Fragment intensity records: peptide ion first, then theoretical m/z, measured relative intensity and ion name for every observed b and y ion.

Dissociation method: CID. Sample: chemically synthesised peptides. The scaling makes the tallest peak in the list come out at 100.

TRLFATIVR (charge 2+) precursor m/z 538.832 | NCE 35
175.119 ... 25 "y1+"; 258.156 ... 16 "b2+"; 274.187 ... 4 "y2+"; 353.716 ... 12 "y6++"; 371.240 ... 6 "b3+"; 387.271 ... 8 "y3+"
402.242 ... 6 "b7++"; 410.258 ... 2 "y7++"; 451.777 ... 4 "b8++"; 488.319 ... 37 "y4+"; 518.309 ... 18 "b4+"; 559.356 ... 33 "y5+"
589.346 ... 8 "b5+"; 690.393 ... 20 "b6+"; 706.425 ... 59 "y6+"; 803.477 ... 53 "b7+"; 819.509 ... 100 "y7+"; 902.546 ... 73 "b8+"

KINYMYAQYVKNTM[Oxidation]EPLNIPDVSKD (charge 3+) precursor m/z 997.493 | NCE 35
325.670 ... 2 "b5++"; 349.172 ... 9 "y3+"; 356.229 ... 1 "b3+"; 448.240 ... 13 "y4+"; 519.293 ... 4 "b4+"; 549.295 ... 3 "y10++"
563.267 ... 4 "y5+"; 588.281 ... 2 "b9++"; 650.333 ... 10 "b5+"; 660.320 ... 95 "y6+"; 687.334 ... 2 "y12++"; 701.863 ... 3 "b11++"
737.858 ... 2 "y13++"; 758.884 ... 7 "b12++"; 773.404 ... 18 "y7+"; 809.408 ... 6 "b13++"; 813.396 ... 14 "b6+"; 858.927 ... 16 "y15++"
882.926 ... 6 "b14++"; 884.433 ... 19 "b7+"; 887.447 ... 14 "y8+"; 908.461 ... 4 "y16++"; 947.447 ... 36 "b15++"; 1012.492 ... 16 "b8+"
1052.516 ... 10 "b17++"; 1054.022 ... 8 "y18++"; 1089.541 ... 16 "y19++"; 1097.584 ... 48 "y10+"; 1109.537 ... 19 "b18++"; 1166.079 ... 100 "b19++"
1171.073 ... 20 "y20++"; 1175.555 ... 15 "b9+"; 1214.606 ... 3 "b20++"; 1226.626 ... 10 "y11+"; 1236.593 ... 17 "y21++"; 1272.119 ... 4 "b21++"
1274.624 ... 35 "b10+"; 1318.125 ... 13 "y22++"; 1321.653 ... 21 "b22++"; 1365.169 ... 11 "b23++"; 1373.662 ... 6 "y12+"; 1375.146 ... 16 "y23++"
1402.719 ... 5 "b11+"; 1474.709 ... 6 "y13+"; 1516.762 ... 2 "b12+"; 1588.752 ... 7 "y14+"; 1617.809 ... 1 "b13+"; 1716.847 ... 3 "y15+"
1893.887 ... 2 "b15+"

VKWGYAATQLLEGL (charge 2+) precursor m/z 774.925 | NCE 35
228.171 ... 8 "b2+"; 318.166 ... 15 "y3+"; 414.250 ... 14 "b3+"; 431.250 ... 24 "y4+"; 439.232 ... 3 "b8++"; 471.271 ... 7 "b4+"
503.261 ... 3 "b9++"; 544.334 ... 27 "y5+"; 559.803 ... 8 "b10++"; 616.345 ... 31 "b11++"; 634.335 ... 46 "b5+"; 672.393 ... 88 "y6+"
680.867 ... 97 "b12++"; 705.372 ... 51 "b6+"; 709.377 ... 83 "b13++"; 725.390 ... 42 "y13++"; 844.477 ... 24 "y8+"; 877.457 ... 37 "b8+"
915.515 ... 29 "y9+"; 1005.515 ... 46 "b9+"; 1078.578 ... 8 "y10+"; 1118.599 ... 51 "b10+"; 1135.599 ... 10 "y11+"; 1231.683 ... 100 "b11+"
1321.679 ... 78 "y12+"; 1360.726 ... 10 "b12+"

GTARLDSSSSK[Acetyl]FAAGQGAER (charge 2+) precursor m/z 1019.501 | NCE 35
304.162 ... 1 "y2+"; 386.215 ... 8 "b4+"; 432.220 ... 5 "y4+"; 499.299 ... 5 "b5+"; 560.279 ... 2 "y5+"; 614.326 ... 56 "b6+"
617.300 ... 9 "y6+"; 688.337 ... 8 "y7+"; 701.358 ... 2 "b7+"; 711.355 ... 3 "b14++"; 712.842 ... 6 "y14++"; 759.374 ... 15 "y8+"
788.390 ... 2 "b8+"; 803.895 ... 3 "b16++"; 832.405 ... 5 "b17++"; 875.422 ... 4 "b9+"; 904.948 ... 4 "y17++"; 906.443 ... 12 "y9+"
932.445 ... 2 "b19++"; 940.466 ... 4 "y18++"; 962.454 ... 6 "b10+"; 1076.548 ... 10 "y10+"; 1132.559 ... 10 "b11+"; 1163.580 ... 13 "y11+"
1250.612 ... 8 "y12+"; 1279.628 ... 8 "b12+"; 1337.644 ... 8 "y13+"; 1350.665 ... 10 "b13+"; 1421.702 ... 15 "b14+"; 1424.676 ... 100 "y14+"
1478.723 ... 3 "b15+"; 1539.703 ... 9 "y15+"; 1606.782 ... 7 "b16+"; 1652.787 ... 5 "y16+"; 1663.803 ... 1 "b17+"; 1734.841 ... 1 "b18+"
1863.883 ... 18 "b19+"

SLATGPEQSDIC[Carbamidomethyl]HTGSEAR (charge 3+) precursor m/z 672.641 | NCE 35
201.123 ... 5 "b2+"; 246.156 ... 1 "y2+"; 272.160 ... 5 "b3+"; 373.208 ... 10 "b4+"; 379.183 ... 1 "y7++"; 430.230 ... 5 "b5+"
459.198 ... 2 "y8++"; 515.740 ... 6 "y9++"; 519.252 ... 3 "y5+"; 573.254 ... 3 "y10++"; 616.770 ... 6 "y11++"; 620.300 ... 3 "y6+"
656.325 ... 2 "b7+"; 680.799 ... 2 "y12++"; 784.384 ... 2 "b8+"; 793.847 ... 74 "y14++"; 821.362 ... 2 "b16++"; 822.358 ... 100 "y15++"
872.881 ... 72 "y16++"; 885.884 ... 1 "b17++"; 908.400 ... 83 "y17++"

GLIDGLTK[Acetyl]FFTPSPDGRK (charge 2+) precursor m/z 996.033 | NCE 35
360.235 ... 17 "y3+"; 456.245 ... 2 "b5+"; 494.279 ... 1 "b9++"; 569.329 ... 2 "b6+"; 572.315 ... 8 "y5+"; 659.347 ... 4 "y6+"
661.349 ... 2 "y11++"; 670.377 ... 2 "b7+"; 710.380 ... 1 "b13++"; 711.872 ... 4 "y12++"; 756.400 ... 68 "y7+"; 758.906 ... 1 "b14++"
768.414 ... 2 "y13++"; 796.925 ... 100 "y14++"; 840.483 ... 7 "b8+"; 854.439 ... 15 "y15++"; 857.448 ... 41 "y8+"; 910.981 ... 5 "y16++"
922.981 ... 2 "b17++"; 967.523 ... 2 "y17++"; 987.551 ... 19 "b9+"; 1004.516 ... 16 "y9+"; 1134.619 ... 9 "b10+"; 1151.584 ... 32 "y10+"
1235.667 ... 9 "b11+"; 1321.690 ... 15 "y11+"; 1419.752 ... 2 "b13+"; 1422.738 ... 16 "y12+"; 1535.822 ... 1 "y13+"; 1592.843 ... 2 "y14+"
1631.832 ... 7 "b15+"; 1707.870 ... 3 "y15+"

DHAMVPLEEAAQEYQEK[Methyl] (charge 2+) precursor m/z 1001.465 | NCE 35
324.130 ... 10 "b3+"; 455.171 ... 14 "b4+"; 554.239 ... 35 "b5+"; 555.259 ... 7 "y9++"; 581.293 ... 2 "y4+"; 710.336 ... 2 "y5+"
711.322 ... 1 "b13++"; 724.849 ... 2 "y12++"; 838.394 ... 3 "y6+"; 839.903 ... 2 "y14++"; 875.422 ... 1 "y15++"; 893.419 ... 4 "b8+"
909.431 ... 4 "y7+"; 943.951 ... 8 "y16++"; 980.468 ... 7 "y8+"; 1022.461 ... 2 "b9+"; 1093.498 ... 3 "b10+"; 1109.511 ... 5 "y9+"
1164.535 ... 2 "b11+"; 1238.554 ... 4 "y10+"; 1292.594 ... 2 "b12+"; 1351.638 ... 2 "y11+"; 1421.637 ... 2 "b13+"; 1448.690 ... 100 "y12+"
1547.759 ... 9 "y13+"; 1678.799 ... 3 "y14+"; 1749.836 ... 4 "y15+"

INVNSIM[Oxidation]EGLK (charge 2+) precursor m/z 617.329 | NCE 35
228.134 ... 41 "b2+"; 260.197 ... 2 "y2+"; 317.218 ... 7 "y3+"; 327.203 ... 21 "b3+"; 397.210 ... 1 "y7++"; 441.246 ... 11 "b4+"
446.261 ... 11 "y4+"; 503.766 ... 19 "y9++"; 528.278 ... 6 "b5+"; 560.787 ... 18 "y10++"; 593.296 ... 28 "y5+"; 641.362 ... 6 "b6+"
706.380 ... 21 "y6+"; 788.397 ... 5 "b7+"; 793.412 ... 47 "y7+"; 907.455 ... 100 "y8+"; 917.440 ... 6 "b8+"; 974.461 ... 5 "b9+"
1006.524 ... 84 "y9+"; 1087.545 ... 15 "b10+"; 1120.567 ... 6 "y10+"

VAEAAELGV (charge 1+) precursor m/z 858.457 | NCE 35
371.193 ... 3 "b4+"; 417.234 ... 1 "y4+"; 442.230 ... 5 "b5+"; 488.271 ... 2 "y5+"; 559.309 ... 3 "y6+"; 571.272 ... 24 "b6+"
684.356 ... 100 "b7+"; 688.351 ... 4 "y7+"; 741.378 ... 53 "b8+"; 759.388 ... 4 "y8+"